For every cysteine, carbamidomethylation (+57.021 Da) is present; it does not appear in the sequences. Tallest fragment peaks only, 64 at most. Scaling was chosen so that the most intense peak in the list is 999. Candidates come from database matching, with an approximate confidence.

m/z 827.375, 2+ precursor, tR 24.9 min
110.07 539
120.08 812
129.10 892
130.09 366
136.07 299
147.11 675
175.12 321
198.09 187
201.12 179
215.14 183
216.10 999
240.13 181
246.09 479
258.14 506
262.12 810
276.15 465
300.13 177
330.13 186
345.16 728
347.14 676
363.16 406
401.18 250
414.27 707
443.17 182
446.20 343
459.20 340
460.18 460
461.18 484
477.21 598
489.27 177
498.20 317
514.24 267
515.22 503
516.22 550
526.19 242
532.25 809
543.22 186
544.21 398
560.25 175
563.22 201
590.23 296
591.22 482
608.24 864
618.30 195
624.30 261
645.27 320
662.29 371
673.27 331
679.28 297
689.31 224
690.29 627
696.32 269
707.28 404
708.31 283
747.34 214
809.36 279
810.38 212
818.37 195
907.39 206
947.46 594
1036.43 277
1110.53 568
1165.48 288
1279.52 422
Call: FDGSHYSIEENVEK
Est. probability: 99%
Also possible: none
PTMs: none; Chemical formula: C72H104N18O27; Calculated monoisotopic mass: 1652.7318 Da; Matched intensity: 35%; Backbone bonds with an ion: 10 of 13; Specificity: one end was not made by the enzyme; Residues the ladder does not order: F1-D2, G3-S4, S7-I8
Peak identities: 110.07 = Imm-H, 120.08 = Imm-F, 129.10 = y1-18, 130.09 = y1-17, 136.07 = Imm-Y, 147.11 = y1, 258.14 = y2-18, 276.15 = y2, 489.27 = y4, 516.22 = a5, 544.21 = b5, 618.30 = y5, 624.30 = y10^2, 696.32 = y12^2, 747.34 = y6, 907.39 = b8, 947.46 = y8, 1036.43 = b9, 1110.53 = y9, 1165.48 = b10, 1279.52 = b11

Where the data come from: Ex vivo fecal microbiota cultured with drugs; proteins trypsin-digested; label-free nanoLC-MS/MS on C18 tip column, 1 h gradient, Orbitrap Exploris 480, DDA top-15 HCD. Conditions of this sample: organism: human gut metagenome; material: feces (ex vivo cultured gut microbiota). The digesting enzyme was trypsin. How were the spectra acquired? On Orbitrap Exploris 480, using HCD.